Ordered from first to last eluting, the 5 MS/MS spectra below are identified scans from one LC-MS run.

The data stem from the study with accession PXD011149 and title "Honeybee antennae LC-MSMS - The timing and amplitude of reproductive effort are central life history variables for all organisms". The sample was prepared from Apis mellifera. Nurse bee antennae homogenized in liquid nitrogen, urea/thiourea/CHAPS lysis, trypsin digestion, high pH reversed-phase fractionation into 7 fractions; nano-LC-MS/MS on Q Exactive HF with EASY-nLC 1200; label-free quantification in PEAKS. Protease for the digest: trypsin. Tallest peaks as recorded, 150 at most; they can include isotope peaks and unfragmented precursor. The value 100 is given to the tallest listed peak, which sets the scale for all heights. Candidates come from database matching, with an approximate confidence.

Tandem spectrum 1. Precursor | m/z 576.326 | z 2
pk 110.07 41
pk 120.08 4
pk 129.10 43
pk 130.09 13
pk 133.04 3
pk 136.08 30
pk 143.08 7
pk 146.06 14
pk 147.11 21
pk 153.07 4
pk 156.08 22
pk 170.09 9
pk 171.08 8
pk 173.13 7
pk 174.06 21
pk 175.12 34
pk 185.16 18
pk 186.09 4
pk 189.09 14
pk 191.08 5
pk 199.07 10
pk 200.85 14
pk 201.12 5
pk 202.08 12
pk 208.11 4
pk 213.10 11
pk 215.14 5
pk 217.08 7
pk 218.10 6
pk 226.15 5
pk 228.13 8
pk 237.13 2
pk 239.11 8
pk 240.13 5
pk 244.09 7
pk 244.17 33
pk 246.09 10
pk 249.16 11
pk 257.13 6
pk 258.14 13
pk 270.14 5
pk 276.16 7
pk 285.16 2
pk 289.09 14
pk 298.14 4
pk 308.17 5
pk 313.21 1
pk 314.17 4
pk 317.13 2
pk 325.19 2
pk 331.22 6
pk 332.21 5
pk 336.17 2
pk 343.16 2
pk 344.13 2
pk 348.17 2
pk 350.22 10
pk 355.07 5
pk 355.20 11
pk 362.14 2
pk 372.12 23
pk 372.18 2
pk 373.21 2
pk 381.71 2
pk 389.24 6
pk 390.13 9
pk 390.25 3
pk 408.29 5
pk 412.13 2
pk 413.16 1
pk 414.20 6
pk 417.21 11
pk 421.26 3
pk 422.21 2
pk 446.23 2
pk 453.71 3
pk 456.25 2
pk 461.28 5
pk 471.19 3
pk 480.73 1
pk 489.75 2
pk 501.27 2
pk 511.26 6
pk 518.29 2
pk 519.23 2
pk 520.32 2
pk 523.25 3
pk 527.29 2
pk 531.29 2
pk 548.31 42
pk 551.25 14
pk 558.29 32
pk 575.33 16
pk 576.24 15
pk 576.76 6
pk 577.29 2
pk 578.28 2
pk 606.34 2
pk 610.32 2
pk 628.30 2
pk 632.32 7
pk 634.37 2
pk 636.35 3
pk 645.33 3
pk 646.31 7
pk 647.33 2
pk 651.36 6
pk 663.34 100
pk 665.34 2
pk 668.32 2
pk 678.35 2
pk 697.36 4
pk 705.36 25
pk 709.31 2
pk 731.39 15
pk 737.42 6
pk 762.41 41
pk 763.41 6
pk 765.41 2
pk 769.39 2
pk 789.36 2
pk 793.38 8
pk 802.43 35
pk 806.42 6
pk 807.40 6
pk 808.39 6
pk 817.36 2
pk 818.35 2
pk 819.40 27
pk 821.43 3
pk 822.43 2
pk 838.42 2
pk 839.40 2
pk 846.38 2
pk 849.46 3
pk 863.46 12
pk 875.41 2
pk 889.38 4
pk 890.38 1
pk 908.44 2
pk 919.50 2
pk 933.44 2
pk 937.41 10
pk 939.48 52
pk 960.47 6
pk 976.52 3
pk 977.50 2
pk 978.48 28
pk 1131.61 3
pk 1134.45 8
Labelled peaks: 147.11 (y1 +K), 276.16 (y2 +E), 389.24 (y3 +I), 632.32 (y5 +NE), 731.39 (y6 +V), 802.43 (y7 +A), 939.48 (y8 +H), 350.22 (b3 +LVH), 421.26 (b4 +A), 520.32 (b5 +V), 634.37 (b6 +N), 129.10 (y1-H2O), 130.09 (y1-NH3), 258.14 (y2-H2O), 332.21 (b3-H2O), 185.16 (a2), 285.16 (internal AVN), 308.17 (internal VHA), 343.16 (internal VNE), 372.18 (internal EIE), 414.20 (internal AVNE), 456.25 (internal VNEI), 110.07 (imm(H)), 390.25 (y3+i)
Possible peptides: {"LVHAVNEIEK": "99%"}

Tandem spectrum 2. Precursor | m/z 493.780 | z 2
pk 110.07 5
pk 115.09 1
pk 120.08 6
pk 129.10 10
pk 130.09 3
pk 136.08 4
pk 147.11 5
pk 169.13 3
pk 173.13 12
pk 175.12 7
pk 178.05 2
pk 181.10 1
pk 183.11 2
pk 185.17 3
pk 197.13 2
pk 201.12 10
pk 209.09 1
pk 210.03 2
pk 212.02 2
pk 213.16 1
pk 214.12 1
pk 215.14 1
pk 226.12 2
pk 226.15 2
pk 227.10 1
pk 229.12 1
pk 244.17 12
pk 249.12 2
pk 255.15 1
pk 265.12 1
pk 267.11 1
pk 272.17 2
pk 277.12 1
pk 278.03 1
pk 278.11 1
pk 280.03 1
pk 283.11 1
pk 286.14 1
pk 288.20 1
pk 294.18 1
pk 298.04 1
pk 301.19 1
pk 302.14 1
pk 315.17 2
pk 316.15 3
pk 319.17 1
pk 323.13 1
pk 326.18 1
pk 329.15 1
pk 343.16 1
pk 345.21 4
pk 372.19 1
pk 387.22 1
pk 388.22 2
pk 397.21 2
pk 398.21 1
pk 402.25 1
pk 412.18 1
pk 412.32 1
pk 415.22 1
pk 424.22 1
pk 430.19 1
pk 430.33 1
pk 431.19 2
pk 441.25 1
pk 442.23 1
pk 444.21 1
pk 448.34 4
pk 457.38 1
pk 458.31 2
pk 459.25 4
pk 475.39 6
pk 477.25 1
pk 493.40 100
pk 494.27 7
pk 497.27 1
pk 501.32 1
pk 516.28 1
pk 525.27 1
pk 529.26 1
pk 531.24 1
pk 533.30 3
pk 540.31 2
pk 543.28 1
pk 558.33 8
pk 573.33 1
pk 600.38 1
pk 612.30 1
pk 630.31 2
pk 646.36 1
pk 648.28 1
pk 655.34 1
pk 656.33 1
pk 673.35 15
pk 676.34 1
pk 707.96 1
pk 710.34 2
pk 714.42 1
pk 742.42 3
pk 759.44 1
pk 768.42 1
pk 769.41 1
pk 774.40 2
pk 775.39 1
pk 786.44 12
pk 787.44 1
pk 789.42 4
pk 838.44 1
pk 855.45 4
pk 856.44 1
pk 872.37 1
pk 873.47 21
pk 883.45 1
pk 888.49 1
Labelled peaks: 147.11 (y1 +K), 244.17 (y2 +P), 345.21 (y3 +T), 459.25 (y4 +N), 558.33 (y5 +V), 673.35 (y6 +D), 786.44 (y7 +L), 873.47 (y8 +S), 201.12 (b2 +IS), 129.10 (y1-H2O), 130.09 (y1-NH3), 226.15 (y2-H2O), 441.25 (y4-H2O), 442.23 (y4-NH3), 540.31 (y5-H2O), 655.34 (y6-H2O), 656.33 (y6-NH3), 768.42 (y7-H2O), 769.41 (y7-NH3), 183.11 (b2-H2O), 173.13 (a2), 214.12 (internal VN), 229.12 (internal LD), 315.17 (internal VNT), 316.15 (internal SLD), 329.15 (internal DVN), 415.22 (internal SLDV), 430.19 (internal DVNT), 787.44 (y7+i)
Possible peptides: {"ISLDVNTPK": "99%"}

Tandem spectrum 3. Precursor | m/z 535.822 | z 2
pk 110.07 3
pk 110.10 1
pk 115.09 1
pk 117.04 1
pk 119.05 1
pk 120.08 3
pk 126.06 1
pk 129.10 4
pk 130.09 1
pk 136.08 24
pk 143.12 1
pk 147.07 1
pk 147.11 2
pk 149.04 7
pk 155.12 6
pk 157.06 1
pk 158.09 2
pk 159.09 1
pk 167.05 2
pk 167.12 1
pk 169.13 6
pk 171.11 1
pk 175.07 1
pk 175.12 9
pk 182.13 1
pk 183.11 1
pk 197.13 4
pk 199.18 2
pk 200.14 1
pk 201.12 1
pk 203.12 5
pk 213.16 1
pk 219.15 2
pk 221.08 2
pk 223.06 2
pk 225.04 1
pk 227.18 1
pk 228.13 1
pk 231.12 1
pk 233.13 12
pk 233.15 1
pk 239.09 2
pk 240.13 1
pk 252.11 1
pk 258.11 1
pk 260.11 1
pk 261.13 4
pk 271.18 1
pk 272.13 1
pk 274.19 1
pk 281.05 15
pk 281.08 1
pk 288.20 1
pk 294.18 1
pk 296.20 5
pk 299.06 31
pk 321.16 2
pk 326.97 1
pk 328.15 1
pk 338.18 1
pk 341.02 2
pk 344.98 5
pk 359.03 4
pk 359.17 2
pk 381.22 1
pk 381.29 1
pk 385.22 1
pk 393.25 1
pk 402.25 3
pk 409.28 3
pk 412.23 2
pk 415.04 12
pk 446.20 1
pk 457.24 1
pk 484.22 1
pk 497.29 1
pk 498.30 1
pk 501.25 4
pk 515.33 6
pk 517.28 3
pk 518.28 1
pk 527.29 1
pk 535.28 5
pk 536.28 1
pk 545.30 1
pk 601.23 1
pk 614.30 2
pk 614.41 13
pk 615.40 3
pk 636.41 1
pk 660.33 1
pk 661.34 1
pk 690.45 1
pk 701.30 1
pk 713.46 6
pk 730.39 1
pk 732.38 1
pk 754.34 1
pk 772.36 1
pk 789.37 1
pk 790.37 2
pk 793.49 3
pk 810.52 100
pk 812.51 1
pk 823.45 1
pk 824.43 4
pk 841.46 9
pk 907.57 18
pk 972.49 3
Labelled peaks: 175.12 (y1 +R), 402.25 (y3 +LN), 515.33 (y4 +I), 713.46 (y6 +VV), 810.52 (y7 +P), 907.57 (y8 +P), 261.13 (b2 +YP), 457.24 (b4 +PV), 158.09 (y1-NH3), 272.13 (y2-NH3), 385.22 (y3-NH3), 498.30 (y4-NH3), 793.49 (y7-NH3), 233.13 (a2), 169.13 (internal PV-CO), 197.13 (internal PV), 199.18 (internal IL-CO), 200.14 (internal LN-CO), 213.16 (internal VI), 227.18 (internal IL), 228.13 (internal LN), 294.18 (internal PPV), 296.20 (internal PVV), 393.25 (internal PPVV), 409.28 (internal PVVI), 636.41 (internal PVVILN), 136.08 (imm(Y))
Possible peptides: {"YPPVVILNR": "99%"}
Likely also present: YDAHNVLEDEQLR (3+, m/z 534.59): 288.20 (y2), 545.30 (y4), 601.23 (b5), 660.33 (y5), 789.37 (y6)

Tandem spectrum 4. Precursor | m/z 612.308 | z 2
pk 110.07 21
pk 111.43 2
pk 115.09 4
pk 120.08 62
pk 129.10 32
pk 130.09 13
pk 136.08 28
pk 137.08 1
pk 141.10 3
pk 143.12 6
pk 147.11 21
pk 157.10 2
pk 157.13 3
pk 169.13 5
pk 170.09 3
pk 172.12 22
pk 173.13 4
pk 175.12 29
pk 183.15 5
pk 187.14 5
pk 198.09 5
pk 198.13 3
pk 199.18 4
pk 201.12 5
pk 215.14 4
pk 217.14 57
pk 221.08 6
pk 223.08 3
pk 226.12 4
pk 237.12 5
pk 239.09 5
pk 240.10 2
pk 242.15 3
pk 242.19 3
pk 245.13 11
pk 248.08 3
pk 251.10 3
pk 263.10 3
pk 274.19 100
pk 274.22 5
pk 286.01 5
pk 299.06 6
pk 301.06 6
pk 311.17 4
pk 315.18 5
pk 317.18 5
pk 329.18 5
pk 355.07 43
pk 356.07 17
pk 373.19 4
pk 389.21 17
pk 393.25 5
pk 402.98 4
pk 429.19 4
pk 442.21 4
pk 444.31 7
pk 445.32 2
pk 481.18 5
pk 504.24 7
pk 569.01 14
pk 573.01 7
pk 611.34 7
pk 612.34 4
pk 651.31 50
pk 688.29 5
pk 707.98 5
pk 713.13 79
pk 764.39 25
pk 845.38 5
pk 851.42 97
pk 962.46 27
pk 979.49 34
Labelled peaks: 175.12 (y1 +R), 274.19 (y2 +V), 389.21 (y3 +D), 504.24 (y4 +D), 651.31 (y5 +F), 764.39 (y6 +I), 851.42 (y7 +S), 979.49 (y8 +Q), 245.13 (b2 +ML), 373.19 (b3 +Q), 962.46 (y8-NH3), 442.21 (b4-H2O), 217.14 (a2), 173.13 (internal SI-CO), 201.12 (internal SI), 242.15 (internal LQ), 263.10 (internal FD), 311.17 (internal LQS-H2O), 329.18 (internal LQS), 120.08 (imm(F))
Possible peptides: {"MLQSIFDDVR": "99%"}

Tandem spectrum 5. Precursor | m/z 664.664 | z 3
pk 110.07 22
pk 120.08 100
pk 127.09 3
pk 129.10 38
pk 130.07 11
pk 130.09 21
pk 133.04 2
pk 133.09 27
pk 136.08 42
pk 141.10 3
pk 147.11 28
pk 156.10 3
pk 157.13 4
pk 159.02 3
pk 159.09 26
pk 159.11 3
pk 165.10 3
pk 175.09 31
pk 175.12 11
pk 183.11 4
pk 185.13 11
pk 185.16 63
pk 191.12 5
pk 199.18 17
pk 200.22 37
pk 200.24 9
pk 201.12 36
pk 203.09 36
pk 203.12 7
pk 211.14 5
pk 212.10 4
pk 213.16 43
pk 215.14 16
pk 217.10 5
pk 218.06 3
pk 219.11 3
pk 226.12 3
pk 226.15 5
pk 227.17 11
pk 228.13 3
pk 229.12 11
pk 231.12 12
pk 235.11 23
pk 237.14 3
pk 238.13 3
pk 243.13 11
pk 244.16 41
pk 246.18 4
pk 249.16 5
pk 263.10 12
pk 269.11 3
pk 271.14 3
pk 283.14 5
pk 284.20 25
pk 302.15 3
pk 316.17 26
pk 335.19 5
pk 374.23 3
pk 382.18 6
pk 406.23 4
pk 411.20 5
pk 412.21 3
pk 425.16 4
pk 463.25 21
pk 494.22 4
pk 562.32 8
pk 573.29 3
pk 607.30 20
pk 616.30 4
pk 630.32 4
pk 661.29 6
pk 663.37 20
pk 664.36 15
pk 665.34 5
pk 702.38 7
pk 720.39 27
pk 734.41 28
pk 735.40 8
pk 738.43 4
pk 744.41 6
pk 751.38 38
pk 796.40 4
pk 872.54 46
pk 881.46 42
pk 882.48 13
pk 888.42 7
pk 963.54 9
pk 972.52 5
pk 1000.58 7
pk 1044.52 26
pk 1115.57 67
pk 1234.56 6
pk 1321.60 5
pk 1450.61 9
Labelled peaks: 147.11 (y1 +K), 246.18 (y2 +V), 751.38 (y6), 888.42 (y7 +H), 1234.56 (y10 +SMQ), 1321.60 (y11 +S), 661.29 (y11(2+)), 1450.61 (y12 +E), 203.09 (b2 +MA), 316.17 (b3 +L), 129.10 (y1-H2O), 130.09 (y1-NH3), 175.09 (a2), 110.07 (imm(H)), 136.08 (imm(Y))
Possible peptides: {"MALLLESSMQHPNMYVK": "99%"}
Likely also present: VIAYFATVGASTK (2+, m/z 664.37): 213.16 (b2), 284.20 (b3), 335.19 (y3), 406.23 (y4), 463.25 (y5), 562.32 (y6), 663.37 (y7), 881.46 (y9)